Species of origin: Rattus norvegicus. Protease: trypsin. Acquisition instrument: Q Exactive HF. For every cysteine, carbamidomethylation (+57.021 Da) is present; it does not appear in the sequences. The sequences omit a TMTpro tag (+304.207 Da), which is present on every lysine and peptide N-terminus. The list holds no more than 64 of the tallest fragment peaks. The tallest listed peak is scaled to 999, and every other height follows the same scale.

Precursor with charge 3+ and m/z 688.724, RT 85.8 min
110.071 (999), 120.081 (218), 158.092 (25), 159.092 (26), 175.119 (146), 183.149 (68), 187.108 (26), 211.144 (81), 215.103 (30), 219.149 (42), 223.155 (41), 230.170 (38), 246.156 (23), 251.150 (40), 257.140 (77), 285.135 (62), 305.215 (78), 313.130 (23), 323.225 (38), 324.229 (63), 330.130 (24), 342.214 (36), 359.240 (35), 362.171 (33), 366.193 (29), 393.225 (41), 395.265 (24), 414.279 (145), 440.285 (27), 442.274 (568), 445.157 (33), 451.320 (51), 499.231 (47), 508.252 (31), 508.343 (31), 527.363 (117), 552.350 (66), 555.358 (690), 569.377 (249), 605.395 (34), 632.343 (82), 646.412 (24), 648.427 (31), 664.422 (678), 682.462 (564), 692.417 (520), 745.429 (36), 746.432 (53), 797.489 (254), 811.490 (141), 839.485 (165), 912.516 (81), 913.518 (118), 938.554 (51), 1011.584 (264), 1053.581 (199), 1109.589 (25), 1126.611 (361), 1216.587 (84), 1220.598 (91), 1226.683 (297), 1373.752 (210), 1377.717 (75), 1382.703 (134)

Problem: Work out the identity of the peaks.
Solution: 110.071 (immonium H) | 120.081 (immonium F) | 158.092 (y1-NH3) | 175.119 (y1) | 183.149 (LP-CO internal) | 187.108 (VD-CO internal) | 211.144 (LP internal) | 215.103 (VD internal) | 223.155 (LH-CO internal) | 246.156 (y2) | 251.150 (LH internal) | 257.140 (HF-CO internal) | 285.135 (HF internal) | 305.215 (cleaved tag) | 324.229 (LPI internal) | 330.130 (DVD internal) | 342.214 (y3-NH3) | 359.240 (y3) | 362.171 (FVD internal) | 395.265 (PIIA internal) | 414.279 (a1) | 442.274 (b1) | 445.157 (DVDD internal) | 499.231 (HFVD internal) | 527.363 (a2) | 552.350 (y5-NH3) | 555.358 (b2) | 569.377 (y5) | 664.422 (a3) | 682.462 (y6) | 692.417 (b3) | 797.489 (y7) | 811.490 (a4) | 839.485 (b4) | 912.516 (y8) | 938.554 (b5) | 1011.584 (y9) | 1053.581 (b6) | 1109.589 (y10-NH3) | 1126.611 (y10) | 1382.703 (b9)

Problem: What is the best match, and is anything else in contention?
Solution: HLHFVDVDDLPIIAR
Probability correct: 99%

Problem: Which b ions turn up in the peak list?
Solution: b1, b2, b3, b4, b5, b6 and b9.